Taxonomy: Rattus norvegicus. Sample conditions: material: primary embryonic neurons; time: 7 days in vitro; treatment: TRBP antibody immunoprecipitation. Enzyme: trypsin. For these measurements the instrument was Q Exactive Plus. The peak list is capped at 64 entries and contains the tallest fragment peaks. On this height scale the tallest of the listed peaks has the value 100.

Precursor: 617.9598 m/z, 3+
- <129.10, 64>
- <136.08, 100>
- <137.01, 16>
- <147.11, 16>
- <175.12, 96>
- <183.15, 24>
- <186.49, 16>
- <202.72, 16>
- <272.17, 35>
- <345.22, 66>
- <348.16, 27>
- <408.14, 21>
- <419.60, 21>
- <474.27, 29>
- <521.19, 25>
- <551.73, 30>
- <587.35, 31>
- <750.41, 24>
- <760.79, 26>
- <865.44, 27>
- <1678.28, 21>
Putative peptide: HRDQGTYEDYLEGLR [firm]
Monoisotopic mass: 1850.8547 Da | Error: +1.5 ppm | Explained intensity: 62% | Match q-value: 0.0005
Peak labels: 175.12 (y1 +R), 345.22 (y3 +GL), 474.27 (y4 +E), 587.35 (y5 +L), 750.41 (y6 +Y), 865.44 (y7 +D), 348.16 (b6++), 551.73 (b9++ +YED), 408.14 (YED internal), 136.08 (imm Y)